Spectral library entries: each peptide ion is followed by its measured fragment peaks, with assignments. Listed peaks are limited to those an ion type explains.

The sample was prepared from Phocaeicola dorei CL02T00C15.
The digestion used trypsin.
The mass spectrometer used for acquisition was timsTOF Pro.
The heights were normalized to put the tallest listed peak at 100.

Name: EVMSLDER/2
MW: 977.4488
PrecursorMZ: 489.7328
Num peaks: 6
201.123 9 a2
304.161 35 y2
419.185 28 y3
532.275 33 y4
619.302 100 y5
750.345 93 y6
Match confidence: 99%

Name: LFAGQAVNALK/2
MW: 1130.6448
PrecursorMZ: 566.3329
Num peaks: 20
233.166 26 a2
261.161 12 b2
328.159 4 internal AGQA
331.238 9 y3
332.196 5 b3
356.192 4 internal GQAV
445.278 16 y4
501.275 4 y10-NH3++
509.788 8 y10++
510.288 9 y10++ isotope
544.346 14 y5
615.385 27 y6
687.372 4 b7
726.416 4 y7-NH3
743.445 11 y7
800.462 58 y8
854.473 10 y9-NH3
855.442 4 b9-NH3
871.498 100 y9
1018.569 7 y10
Match confidence: 99%